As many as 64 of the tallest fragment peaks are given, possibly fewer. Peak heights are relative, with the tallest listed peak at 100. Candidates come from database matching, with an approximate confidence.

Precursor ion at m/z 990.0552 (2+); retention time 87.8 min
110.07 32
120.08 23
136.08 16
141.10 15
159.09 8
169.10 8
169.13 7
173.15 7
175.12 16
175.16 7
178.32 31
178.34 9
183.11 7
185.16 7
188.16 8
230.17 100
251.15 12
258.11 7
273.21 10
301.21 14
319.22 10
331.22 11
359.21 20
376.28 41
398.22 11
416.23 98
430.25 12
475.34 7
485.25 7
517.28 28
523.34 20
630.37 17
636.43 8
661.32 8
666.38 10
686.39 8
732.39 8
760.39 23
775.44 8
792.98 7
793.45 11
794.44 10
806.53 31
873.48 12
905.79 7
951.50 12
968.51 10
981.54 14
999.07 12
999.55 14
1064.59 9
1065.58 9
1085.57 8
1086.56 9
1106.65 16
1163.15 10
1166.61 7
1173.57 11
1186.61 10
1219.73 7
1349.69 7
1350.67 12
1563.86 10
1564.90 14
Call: (tmt)-AN(deam)GMGVIGQDGLLFK(tmt) - 0.99
Precursor mass error: -0.2 ppm | Explained intensity: 47% | Cleavages seen: 9 of 14 | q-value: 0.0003 | From protein: Exosome complex component RRP40 (EXOSC3, Q9NQT5) | Order taken from the database: G3-G5, G8-D10, G11-L12
Assigned peaks:
376.28	y1
523.34	y2
636.43	y3
806.53	y5
1106.65	y8
1219.73	y9
1563.86	y13
301.21	b1
416.23	b2
661.32	b5
760.39	b6
873.48	b7
1173.57	b10
398.22	b2-H2O
273.21	a1
981.54	prec-NH3 2+
120.08	imm F
230.17	intact tag

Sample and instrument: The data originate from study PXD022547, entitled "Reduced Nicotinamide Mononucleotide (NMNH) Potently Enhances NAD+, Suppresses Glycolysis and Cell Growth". The sample derives from Homo sapiens. The study tests whether reduced nicotinamide mononucleotide (NMNH) raises NAD+ and NADH more strongly than NMN and how it affects glycolysis, the TCA cycle and cell growth. Proteomics of human cultured cells treated with NMNH or control used TMT sixplex labelling, so each run holds a mix of conditions, apparently split into HPLC fractions. Conditions of this sample: material: cultured cells. Proteins were digested with trypsin. The fragmentation method was HCD, and the measurements were made on Orbitrap Fusion Lumos.